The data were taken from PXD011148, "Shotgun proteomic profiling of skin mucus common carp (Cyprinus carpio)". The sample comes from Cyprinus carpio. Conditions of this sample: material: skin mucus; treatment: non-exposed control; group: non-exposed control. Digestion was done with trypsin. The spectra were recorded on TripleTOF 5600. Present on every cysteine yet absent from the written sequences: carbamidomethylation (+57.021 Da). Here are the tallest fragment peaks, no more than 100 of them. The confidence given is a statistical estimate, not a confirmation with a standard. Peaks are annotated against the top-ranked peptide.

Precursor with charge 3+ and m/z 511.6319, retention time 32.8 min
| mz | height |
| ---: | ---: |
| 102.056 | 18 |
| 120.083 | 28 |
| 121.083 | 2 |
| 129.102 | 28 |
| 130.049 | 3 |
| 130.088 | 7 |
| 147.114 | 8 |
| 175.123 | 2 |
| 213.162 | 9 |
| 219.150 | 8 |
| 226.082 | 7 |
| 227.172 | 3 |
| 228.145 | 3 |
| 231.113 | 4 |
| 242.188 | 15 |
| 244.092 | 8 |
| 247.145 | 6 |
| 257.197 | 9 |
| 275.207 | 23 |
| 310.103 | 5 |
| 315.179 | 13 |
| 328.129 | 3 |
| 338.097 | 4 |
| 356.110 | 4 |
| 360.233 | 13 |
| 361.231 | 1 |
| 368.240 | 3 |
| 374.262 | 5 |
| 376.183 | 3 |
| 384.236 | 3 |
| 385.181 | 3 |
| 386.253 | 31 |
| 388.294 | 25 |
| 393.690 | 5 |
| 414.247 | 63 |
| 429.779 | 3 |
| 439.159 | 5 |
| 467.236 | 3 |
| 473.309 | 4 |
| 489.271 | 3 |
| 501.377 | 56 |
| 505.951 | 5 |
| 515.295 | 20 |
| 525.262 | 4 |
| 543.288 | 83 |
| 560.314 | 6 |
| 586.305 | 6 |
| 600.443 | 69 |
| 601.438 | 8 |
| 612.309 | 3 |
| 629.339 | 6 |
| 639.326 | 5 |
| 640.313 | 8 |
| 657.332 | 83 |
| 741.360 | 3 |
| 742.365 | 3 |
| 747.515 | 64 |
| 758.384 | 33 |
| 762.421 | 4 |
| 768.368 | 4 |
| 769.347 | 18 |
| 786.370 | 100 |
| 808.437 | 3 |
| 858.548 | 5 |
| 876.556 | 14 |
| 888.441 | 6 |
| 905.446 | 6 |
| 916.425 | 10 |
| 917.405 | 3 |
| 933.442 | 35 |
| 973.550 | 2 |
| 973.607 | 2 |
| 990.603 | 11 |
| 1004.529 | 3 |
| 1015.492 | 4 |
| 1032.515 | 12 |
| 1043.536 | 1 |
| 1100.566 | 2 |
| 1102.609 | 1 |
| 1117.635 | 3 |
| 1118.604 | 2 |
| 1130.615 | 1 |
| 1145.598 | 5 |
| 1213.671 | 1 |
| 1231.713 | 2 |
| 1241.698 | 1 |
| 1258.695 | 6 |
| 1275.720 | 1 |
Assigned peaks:
147.114: y1 +K
275.207: y2 +K
388.294: y3 +L
501.377: y4 +L
600.443: y5 +V
747.515: y6 +F
374.262: y6^2
876.556: y7 +E
990.603: y8 +N
560.314: y9^2 +E
228.145: b2 +RA
315.179: b3 +S
414.247: b4 +V
543.288: b5 +E
657.332: b6 +N
786.370: b7 +E
393.690: b7^2
933.442: b8 +F
1032.515: b9 +V
1145.598: b10 +L
1258.695: b11 +L
129.102: y1-18
130.088: y1-17
257.197: y2-18
858.548: y7-18
429.779: y7-18^2
1102.609: y9-17
639.326: b6-18
640.313: b6-17
768.368: b7-18
769.347: b7-17
385.181: b7-17^2
916.425: b8-17
1015.492: b9-17
386.253: a4
515.295: a5
629.339: a6
758.384: a7
905.446: a8
505.951: parent-17^3
213.162: int(VL)
219.150: int(FV-28)
226.082: int(EN-18)
242.188: int(LK)
244.092: int(EN)
247.145: int(FV)
489.271: int(EFVL)
102.056: imm. E
120.083: imm. F
Peptide call: RASVENEFVLLKK
Conf.: 0.99
Formula: C69H117N19O20
Precursor error: +1.1 ppm
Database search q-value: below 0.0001
Precursor neutral mass: 1531.874 Da
Stretches of unproven order: R1-A2